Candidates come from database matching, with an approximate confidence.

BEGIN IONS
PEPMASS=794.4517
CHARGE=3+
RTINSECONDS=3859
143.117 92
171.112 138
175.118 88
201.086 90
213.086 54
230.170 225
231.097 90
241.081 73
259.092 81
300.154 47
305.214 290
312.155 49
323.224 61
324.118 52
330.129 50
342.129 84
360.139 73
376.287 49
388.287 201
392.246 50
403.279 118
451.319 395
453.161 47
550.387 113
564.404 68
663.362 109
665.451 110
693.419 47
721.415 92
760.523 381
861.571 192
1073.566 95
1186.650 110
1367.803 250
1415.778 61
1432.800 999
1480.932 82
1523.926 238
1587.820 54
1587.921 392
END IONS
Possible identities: {"VAEETEEISSNK[TMTpro]PLVK[TMTpro]": "fairly high"}
Formula: C92[13C]14H179N21[15N]4O35
Error: -0.6 ppm
Matched intensity: 31%
Cleavages seen: 6 of 15
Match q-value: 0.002
Precursor neutral mass: 2380.333 Da
Order not shown by the fragments: V1-A2, E4-I8, S9-K12, P13-L14
Annotation: 451.319: y1 | 760.523: y4 | 305.214: cleaved tag | 171.112: b2 | 550.387: y2 | 143.117: a2 | 721.415: internal SSNK[TMTpro] | 342.129: internal EET-H2O | 1480.932: y8 | 360.139: internal EET | 330.129: internal AEE | 300.154: b3

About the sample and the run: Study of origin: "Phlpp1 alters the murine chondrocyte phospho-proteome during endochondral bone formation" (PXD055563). The sample originates from Mus musculus. Recorded for this sample: material: chondrocytes; extract: total protein (unenriched); fraction: 10. The peptides come from proteins digested with trypsin. These spectra were measured on Orbitrap Fusion Lumos.